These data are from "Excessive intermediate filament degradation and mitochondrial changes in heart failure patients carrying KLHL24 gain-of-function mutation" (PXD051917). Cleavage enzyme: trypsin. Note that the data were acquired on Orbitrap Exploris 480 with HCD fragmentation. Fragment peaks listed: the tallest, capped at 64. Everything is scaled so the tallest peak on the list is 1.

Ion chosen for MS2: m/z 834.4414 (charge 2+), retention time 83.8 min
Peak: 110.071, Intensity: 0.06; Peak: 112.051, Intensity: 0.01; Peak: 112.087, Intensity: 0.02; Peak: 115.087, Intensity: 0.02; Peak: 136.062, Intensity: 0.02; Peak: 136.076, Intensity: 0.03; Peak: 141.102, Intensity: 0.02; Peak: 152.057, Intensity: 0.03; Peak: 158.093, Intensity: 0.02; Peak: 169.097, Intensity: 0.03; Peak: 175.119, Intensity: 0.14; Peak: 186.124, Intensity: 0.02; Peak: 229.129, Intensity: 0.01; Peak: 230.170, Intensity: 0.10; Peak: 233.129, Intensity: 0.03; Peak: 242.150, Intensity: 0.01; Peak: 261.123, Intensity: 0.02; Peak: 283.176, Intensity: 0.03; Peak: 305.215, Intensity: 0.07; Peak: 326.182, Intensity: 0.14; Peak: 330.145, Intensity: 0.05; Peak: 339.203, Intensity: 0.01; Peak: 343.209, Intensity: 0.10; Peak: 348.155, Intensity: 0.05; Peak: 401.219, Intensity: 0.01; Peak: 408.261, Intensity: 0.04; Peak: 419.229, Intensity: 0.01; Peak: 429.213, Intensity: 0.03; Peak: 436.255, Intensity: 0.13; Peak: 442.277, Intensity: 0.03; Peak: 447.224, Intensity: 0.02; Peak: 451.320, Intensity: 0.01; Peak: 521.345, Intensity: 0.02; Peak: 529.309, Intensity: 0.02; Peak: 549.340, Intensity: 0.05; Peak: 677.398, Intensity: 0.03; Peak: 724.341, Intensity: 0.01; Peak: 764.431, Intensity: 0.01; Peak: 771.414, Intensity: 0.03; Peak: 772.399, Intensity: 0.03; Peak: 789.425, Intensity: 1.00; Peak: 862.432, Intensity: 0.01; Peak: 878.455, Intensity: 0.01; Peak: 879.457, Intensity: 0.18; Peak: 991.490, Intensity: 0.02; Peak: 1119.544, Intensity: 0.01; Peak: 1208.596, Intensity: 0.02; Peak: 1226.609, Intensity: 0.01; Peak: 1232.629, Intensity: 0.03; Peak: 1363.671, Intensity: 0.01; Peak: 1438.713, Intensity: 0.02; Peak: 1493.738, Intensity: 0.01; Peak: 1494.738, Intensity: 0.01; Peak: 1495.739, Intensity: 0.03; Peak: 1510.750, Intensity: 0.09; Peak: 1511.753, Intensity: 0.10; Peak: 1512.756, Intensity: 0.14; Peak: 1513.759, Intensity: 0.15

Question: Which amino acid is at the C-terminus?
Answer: R (arginine).

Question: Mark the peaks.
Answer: 112.09 R-NH3 immonium; 136.08 Y immonium; 141.10 int PA-CO; 158.09 y1-NH3; 169.10 int PA; 175.12 y1; 229.13 y2-NH3; 233.13 int PY-CO; 242.15 int LQ; 261.12 int PY; 305.22 cleaved tag; 326.18 y3-NH3; 330.15 int PYS-H2O; 343.21 y3; 348.16 int PYS; 408.26 a1; 436.26 b1; 442.28 y4; 447.22 int PYSV; 521.35 a2; 529.31 y5; 549.34 b2; 677.40 b3; 764.43 b4; 771.41 y7-H2O; 772.40 y7-NH3; 789.43 y7; 862.43 b5-NH3; 879.46 b5; 991.49 y9; 1119.54 y10; 1208.60 b8-H2O; 1226.61 b8; 1232.63 y11

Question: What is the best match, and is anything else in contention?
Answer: (tmtpro)-MLQSDPYSVPAR, probability 99%